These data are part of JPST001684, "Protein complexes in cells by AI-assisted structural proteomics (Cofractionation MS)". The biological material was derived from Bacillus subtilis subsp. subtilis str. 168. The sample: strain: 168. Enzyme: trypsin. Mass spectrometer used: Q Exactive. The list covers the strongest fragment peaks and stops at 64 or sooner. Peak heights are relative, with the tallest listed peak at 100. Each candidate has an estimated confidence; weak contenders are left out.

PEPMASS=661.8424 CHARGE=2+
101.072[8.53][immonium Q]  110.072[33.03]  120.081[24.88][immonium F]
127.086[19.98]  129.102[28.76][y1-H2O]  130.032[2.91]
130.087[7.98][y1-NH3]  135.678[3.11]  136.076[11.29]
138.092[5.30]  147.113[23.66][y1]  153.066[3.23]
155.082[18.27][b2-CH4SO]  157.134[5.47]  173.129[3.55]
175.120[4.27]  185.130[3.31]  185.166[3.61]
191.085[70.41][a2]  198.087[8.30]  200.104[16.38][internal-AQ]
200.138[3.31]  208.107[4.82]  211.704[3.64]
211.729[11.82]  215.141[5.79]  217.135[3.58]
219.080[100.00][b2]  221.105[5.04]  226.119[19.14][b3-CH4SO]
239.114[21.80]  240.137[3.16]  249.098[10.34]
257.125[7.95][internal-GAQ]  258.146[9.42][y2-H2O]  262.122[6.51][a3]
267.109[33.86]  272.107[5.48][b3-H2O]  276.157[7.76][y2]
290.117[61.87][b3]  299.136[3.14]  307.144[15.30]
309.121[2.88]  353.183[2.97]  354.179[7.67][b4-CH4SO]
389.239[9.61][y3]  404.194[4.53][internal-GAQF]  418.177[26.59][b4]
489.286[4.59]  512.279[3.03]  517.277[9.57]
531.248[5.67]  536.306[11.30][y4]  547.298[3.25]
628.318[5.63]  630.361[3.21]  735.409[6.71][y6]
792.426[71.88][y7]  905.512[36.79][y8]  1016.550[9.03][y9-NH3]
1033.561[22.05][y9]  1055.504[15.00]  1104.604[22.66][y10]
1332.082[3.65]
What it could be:
  M(+15.99)AAQIGAQFLEK	99%
Calculated mass: 1321.6700 Da; Explained intensity: 69%; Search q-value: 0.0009; Order taken from the database: M1-A2, A7-Q8